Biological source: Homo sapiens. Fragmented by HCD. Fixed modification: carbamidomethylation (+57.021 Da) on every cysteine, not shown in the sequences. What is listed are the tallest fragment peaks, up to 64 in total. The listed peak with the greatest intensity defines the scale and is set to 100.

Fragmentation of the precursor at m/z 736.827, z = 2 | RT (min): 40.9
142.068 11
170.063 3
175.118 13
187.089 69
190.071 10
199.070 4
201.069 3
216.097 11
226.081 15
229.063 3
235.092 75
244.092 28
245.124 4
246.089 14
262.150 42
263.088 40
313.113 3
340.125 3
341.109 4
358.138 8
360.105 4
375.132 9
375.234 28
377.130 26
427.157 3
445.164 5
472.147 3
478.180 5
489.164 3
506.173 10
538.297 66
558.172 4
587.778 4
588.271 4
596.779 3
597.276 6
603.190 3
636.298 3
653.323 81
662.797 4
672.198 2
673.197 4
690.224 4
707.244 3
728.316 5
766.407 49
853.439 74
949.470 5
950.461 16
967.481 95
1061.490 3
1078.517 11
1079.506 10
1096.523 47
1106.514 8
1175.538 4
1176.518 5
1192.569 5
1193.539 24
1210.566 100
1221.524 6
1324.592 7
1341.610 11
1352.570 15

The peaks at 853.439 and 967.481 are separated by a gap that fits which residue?
gap=114.042; residue=asparagine (N); residue mass=114.043

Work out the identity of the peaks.
y1 175.12
y2 262.15
y3 375.23
y4 538.30
y5 653.32
y6 766.41
y7 853.44
y8 967.48
y9 1096.52
y10 1210.57
y11 1341.61
b2 263.09
b3 377.13
b4 506.17
b6 707.24
y2-NH3 245.12
y5-NH3 636.30
y8-H2O 949.47
y8-NH3 950.46
y9-H2O 1078.52
y9-NH3 1079.51
y10-NH3 1193.54
y10-H2O 2+ 596.78
y10-NH3 2+ 597.28
y11-NH3 1324.59
y11-NH3 2+ 662.80
b3-NH3 360.11
b5-NH3 603.19
b6-NH3 690.22
a2 235.09
a4 478.18
precursor-NH3 2+ 728.32
internal NE-CO 216.10
internal NE-H2O 226.08
internal NE 244.09
internal MN 246.09
internal MNE 375.13
internal NENS 445.16

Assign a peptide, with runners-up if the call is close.
MMNENSIDYISR (confidence 0.99)